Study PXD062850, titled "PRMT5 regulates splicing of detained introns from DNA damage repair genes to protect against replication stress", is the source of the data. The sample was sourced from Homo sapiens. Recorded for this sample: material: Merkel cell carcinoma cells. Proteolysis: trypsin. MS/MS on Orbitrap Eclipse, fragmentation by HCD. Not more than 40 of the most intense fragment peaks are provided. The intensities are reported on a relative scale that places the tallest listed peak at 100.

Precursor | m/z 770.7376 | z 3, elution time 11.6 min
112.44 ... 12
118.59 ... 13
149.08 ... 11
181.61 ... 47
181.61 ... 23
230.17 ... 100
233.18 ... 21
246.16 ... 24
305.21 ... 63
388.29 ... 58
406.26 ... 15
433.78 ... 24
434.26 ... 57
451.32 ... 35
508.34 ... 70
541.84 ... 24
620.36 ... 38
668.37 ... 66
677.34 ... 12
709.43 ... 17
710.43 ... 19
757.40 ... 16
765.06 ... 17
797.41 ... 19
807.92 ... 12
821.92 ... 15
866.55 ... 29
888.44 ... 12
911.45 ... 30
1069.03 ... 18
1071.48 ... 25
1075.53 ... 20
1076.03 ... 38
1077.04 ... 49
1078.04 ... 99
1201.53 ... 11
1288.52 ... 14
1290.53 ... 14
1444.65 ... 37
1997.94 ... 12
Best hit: [TMTpro]-EK[TMTpro]PFEC[Carbamidomethyl]NEC[Carbamidomethyl]GK[TMTpro] (high)
Mass error: -2.4 ppm
Share of listed intensity explained: 45%
Backbone bonds with an ion: 8 of 10
Measured neutral mass: 2309.191 Da
Matched peaks: 508.34 y2, 668.37 y3, 305.21 tag ion, 434.26 b1, 620.36 b5^2, 1444.65 y9, 451.32 y1, 911.45 y5, 866.55 b2, 1071.48 y6, 433.78 b2^2, 797.41 y4, 765.06 parent-NH3^3, 757.40 b7^2, 821.92 b8^2, 406.26 a1